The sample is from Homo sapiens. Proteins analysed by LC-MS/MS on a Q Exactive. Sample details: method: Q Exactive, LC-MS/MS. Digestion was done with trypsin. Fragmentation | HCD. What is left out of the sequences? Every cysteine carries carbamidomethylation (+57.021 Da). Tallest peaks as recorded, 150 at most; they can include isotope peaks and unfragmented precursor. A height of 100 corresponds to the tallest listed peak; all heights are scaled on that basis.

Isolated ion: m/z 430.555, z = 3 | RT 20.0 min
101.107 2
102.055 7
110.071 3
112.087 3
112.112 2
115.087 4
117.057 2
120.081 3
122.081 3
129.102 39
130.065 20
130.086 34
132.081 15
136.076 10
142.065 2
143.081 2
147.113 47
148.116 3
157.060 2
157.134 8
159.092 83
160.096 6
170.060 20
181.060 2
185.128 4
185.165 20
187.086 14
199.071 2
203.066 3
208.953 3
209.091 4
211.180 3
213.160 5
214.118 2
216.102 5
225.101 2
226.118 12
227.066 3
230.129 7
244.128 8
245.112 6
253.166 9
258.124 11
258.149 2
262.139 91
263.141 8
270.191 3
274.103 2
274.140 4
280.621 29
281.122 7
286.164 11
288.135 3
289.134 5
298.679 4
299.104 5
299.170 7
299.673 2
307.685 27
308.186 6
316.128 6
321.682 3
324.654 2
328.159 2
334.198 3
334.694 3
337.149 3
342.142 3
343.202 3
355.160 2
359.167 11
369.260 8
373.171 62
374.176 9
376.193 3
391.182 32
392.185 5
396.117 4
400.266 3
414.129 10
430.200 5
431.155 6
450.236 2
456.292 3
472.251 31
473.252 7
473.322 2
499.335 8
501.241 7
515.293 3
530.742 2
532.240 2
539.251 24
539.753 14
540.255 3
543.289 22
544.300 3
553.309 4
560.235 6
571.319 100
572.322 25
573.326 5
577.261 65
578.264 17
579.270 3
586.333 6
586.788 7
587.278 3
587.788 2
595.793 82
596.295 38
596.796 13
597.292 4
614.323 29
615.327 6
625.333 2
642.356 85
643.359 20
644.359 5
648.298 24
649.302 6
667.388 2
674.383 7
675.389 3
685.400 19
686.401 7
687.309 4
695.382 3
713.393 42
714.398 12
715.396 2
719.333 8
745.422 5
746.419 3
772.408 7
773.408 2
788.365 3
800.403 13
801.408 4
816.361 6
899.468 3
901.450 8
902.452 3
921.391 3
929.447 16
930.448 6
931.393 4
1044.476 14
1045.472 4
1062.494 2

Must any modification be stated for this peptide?
No modification to report.

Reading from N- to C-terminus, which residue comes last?
The residue is lysine (K).

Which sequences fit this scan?
VLRSDAAWEDK (confidence 99%)

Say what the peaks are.
imm. K = 101.107, imm. E = 102.055, imm. R-NH3 = 112.087, internal AA-CO = 115.087, y1-H2O = 129.102, y1-NH3 = 130.086, internal AA = 143.081, y1 = 147.113, y1+i = 148.116, imm. W = 159.092, imm. W+i = 160.096, a2 = 185.165, y3-H2O^2 = 187.086, internal SD = 203.066, b2 = 213.160, internal AW-CO = 230.129, y2-H2O = 244.128, y2-NH3 = 245.112, internal AW = 258.124, y2 = 262.139, y2+i = 263.141, internal LR = 270.191, internal SDA = 274.103, y4-NH3^2 = 280.621, y4-NH3^2+i = 281.122, b5^2 = 286.164, internal WE-CO = 288.135, y4^2 = 289.134, internal WE = 316.128, b6^2 = 321.682, y5^2 = 324.654, internal RSD = 359.167, b3 = 369.260, y3-H2O = 373.171, y3-H2O+i = 374.176, y3 = 391.182, y3+i = 392.185, internal WED = 431.155, b8^2 = 450.236, b4 = 456.292, internal LRSD = 472.251, internal LRSD+i = 473.252, y9-NH3^2 = 530.742, y9^2 = 539.251, y9^2+i = 539.753, y9^2+2i = 540.255, b5-H2O = 553.309, y4-NH3 = 560.235, b5 = 571.319, b5+i = 572.322, b5+2i = 573.326, y4 = 577.261, y4+i = 578.264, y4+2i = 579.270, y10-H2O^2 = 586.788, y10-NH3^2 = 587.278, y10^2 = 595.793, y10^2+i = 596.295, y10^2+2i = 596.796, y10^2+3i = 597.292, b6-NH3 = 625.333, b6 = 642.356, b6+i = 643.359, b6+2i = 644.359, y5 = 648.298, y5+i = 649.302, a7 = 685.400, a7+i = 686.401, b7-H2O = 695.382, b7 = 713.393, b7+i = 714.398, b7+2i = 715.396, y6 = 719.333, b8 = 899.468, y8 = 921.391

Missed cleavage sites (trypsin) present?
No cut occurred after R3, so the count is 1.

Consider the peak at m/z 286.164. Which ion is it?
The ion at m/z 286.164 is b5^2, corresponding to the first 5 residues (VLRSD), charge 2+.